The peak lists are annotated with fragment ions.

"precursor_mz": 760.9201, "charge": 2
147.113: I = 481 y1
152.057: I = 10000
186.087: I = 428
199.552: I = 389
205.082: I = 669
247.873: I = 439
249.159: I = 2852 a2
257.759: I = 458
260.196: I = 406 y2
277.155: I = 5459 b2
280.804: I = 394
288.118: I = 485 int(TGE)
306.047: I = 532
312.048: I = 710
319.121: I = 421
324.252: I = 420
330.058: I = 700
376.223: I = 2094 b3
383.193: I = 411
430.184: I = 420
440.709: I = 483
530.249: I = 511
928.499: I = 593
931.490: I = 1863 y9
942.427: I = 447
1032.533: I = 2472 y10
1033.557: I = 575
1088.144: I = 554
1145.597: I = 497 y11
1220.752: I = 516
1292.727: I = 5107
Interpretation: LYVLTGEQSAAQLK - probable, 90%
Mods: none | Elemental formula: C68H113N17O22 | Theoretical neutral mass: 1519.8246 Da | Explained intensity: 40% | Species: Caenorhabditis elegans | Precursor neutral mass: 1519.826 Da

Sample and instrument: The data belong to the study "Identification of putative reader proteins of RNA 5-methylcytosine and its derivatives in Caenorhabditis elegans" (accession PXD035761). Taxonomy: Caenorhabditis elegans. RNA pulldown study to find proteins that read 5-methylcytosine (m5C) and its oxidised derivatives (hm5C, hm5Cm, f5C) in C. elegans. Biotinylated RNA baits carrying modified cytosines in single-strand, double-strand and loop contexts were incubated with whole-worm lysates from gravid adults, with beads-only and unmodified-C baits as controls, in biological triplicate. Conditions of this sample: material: whole worm lysate, RNA bait pulldown; time: gravid adult; medium: NGM plates with E. coli HB101. The protease used was trypsin. MS instrument: Q Exactive. Multiply charged fragments may be listed at their singly charged m/z, since the data were charge-deconvoluted.